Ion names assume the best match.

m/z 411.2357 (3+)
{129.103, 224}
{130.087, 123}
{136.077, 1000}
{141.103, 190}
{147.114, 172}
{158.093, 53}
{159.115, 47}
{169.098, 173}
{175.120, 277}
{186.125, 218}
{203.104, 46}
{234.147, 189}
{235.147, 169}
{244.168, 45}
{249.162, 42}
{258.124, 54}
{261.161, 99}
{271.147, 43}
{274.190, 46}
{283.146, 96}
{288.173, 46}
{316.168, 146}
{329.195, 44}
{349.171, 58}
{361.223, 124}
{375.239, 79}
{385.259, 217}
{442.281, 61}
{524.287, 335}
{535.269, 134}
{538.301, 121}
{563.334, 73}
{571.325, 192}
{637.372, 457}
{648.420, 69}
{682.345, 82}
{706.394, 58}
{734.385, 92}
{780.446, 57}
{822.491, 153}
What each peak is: 175.120: y1 +R, 274.190: y2 +V, 361.223: y3 +S, 524.287: y4 +Y, 637.372: y5 +I, 822.491: y6 +K[+57.0215], 158.093: y1-17, 235.147: a2, 136.077: immonium Y
Peptide call: VYFK[+57.0215]IYSVR [uncertain]; else [+57.0215]-VYFKIYSVR [outside chance]
The doubt is over which residue is modified.
Measured neutral mass: 1230.685 Da

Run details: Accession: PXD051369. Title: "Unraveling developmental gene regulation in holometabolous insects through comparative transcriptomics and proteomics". The sample analysed here came from Bombyx mori. Sample details: material: whole animal; time: egg, freshly laid (white); stage: egg. Proteins were digested with trypsin. Acquisition: HCD on Orbitrap Exploris 480.